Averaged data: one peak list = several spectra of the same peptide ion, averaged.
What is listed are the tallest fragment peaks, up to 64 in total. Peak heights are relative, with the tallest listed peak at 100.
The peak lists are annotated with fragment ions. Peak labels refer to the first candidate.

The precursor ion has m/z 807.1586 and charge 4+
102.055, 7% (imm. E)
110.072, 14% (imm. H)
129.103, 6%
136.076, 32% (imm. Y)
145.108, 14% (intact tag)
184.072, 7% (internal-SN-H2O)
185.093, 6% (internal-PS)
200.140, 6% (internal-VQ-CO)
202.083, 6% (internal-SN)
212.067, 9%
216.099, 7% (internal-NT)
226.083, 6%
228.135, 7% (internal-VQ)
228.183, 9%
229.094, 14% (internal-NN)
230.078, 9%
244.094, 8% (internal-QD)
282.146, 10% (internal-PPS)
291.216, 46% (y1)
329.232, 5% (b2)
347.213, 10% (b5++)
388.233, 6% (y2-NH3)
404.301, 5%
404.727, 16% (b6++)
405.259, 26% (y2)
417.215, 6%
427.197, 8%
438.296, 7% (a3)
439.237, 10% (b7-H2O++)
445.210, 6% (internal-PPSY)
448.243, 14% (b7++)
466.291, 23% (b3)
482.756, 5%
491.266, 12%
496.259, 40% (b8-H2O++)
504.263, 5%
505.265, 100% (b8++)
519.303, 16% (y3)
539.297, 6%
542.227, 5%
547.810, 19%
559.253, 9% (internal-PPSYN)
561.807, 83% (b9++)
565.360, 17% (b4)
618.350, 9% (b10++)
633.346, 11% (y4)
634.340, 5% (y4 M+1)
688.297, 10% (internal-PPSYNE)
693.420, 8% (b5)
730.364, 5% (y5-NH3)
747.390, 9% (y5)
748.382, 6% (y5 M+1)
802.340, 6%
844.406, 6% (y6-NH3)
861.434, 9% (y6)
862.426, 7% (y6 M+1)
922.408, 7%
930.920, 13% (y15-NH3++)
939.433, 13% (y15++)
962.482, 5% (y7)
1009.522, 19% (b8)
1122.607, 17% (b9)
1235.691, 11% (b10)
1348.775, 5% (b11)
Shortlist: {"[iTRAQ4plex]-AIHVQDSNLLLPPSYNENNTNNNNNK[iTRAQ4plex]": "near certain, 99%"}
PTMs: an iTRAQ 4-plex tag on the N-terminus and an iTRAQ 4-plex tag on K26; Formula: C131[13C]6H217N41[15N]2O47; Calculated mass: 3224.6054 Da; Intensity explained: 86%; Bonds covered: 17 of 25; Order taken from the database: A1-I2, P12-N19

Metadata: The sample was obtained from Plasmodium falciparum. The fragmentation method was HCD.